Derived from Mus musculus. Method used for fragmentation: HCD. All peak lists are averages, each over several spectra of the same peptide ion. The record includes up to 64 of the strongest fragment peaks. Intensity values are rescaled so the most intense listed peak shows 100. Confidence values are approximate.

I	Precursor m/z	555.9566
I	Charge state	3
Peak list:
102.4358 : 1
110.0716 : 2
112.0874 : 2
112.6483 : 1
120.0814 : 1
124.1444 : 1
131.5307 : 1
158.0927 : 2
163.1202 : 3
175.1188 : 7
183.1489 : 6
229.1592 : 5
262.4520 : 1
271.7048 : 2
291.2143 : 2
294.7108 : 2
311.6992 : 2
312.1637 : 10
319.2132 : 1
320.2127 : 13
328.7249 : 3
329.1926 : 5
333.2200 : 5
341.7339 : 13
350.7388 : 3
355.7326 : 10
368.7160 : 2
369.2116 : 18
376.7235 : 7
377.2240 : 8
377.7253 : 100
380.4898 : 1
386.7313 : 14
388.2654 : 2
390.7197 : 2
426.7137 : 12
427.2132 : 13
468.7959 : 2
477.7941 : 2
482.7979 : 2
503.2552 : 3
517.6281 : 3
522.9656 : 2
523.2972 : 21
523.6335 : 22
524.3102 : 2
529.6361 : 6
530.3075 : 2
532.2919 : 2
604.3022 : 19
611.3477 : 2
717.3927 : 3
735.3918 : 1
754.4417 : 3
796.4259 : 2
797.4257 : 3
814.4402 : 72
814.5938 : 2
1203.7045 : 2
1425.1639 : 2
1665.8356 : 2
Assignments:
- 175.1188: y1 +R
- 329.1926: y3 +PG
- 503.2552: y5 +SS
- 604.3022: y6 +T
- 717.3927: y7 +L
- 814.4402: y8 +P
- 229.1592: b2^2+ +(itraq4)-RR
- 426.7137: b5^2+ +IS(ph)D
- 158.0927: y1-NH3
- 312.1637: y3-NH3
- 796.4259: y8-H2O
- 320.2127: b4-H3PO4^2+
- 754.4417: b5-H3PO4
- 377.7253: b5-H3PO4^2+
- 482.7979: b7-H3PO4^2+
- 523.2972: p-H3PO4^3+
- 1665.8356: p
- 427.2132: int. DPLT
- 112.0874: R-NH3 immonium
- 523.6335: p-H3PO4^3+ isotope
Peptide matches:
1) (itraq4)-RRIS(ph)DPLTSSPGR (prob. 99%)
Modified residues: an iTRAQ 4-plex tag on the N-terminus and phosphorylation on S4
Share of listed intensity explained: 68%
From protein: DNA replication licensing factor MCM2 (Mcm2, P97310)
Position in protein: 18-30
Organism: Mus musculus